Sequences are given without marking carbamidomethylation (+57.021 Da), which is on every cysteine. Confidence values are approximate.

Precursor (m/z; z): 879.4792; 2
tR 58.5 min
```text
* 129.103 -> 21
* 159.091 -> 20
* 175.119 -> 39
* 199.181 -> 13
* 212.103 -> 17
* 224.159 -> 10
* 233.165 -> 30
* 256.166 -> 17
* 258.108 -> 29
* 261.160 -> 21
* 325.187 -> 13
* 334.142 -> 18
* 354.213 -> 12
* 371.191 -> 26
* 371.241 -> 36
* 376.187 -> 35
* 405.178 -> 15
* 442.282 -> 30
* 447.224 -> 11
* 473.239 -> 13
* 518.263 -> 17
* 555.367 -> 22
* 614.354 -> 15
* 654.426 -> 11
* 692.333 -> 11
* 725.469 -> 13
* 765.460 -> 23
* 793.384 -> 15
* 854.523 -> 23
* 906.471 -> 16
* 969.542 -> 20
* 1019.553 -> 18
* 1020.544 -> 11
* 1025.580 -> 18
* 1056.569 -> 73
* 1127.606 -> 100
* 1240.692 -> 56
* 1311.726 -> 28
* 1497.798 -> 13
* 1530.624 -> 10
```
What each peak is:
175.119,y1
371.241,y3
442.282,y4
555.367,y5
654.426,y6
725.469,y7
854.523,y8
969.542,y9
1056.569,y10
1127.606,y11
1240.692,y12
1311.726,y13
1497.798,y15
261.160,b2
376.187,b3
447.224,b4
518.263,b5
354.213,y3-NH3
233.165,a2
256.166,internal AAL
258.108,internal DAA
334.142,internal FDA
371.191,internal DAAL
405.178,internal FDAA
Suggested sequence: LFDAALASDEAVLAPVR (99%)
Mods: none; Chemical formula: C79H128N20O25; Monoisotopic mass: 1756.9359 Da; Cleavages seen: 14 of 16; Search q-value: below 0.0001; Observed mass: 1756.944 Da

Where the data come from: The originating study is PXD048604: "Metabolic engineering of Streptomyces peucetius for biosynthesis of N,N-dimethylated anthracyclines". Sample: Streptomyces peucetius subsp. caesius. The protease here was trypsin. Acquired on Q Exactive HF with HCD.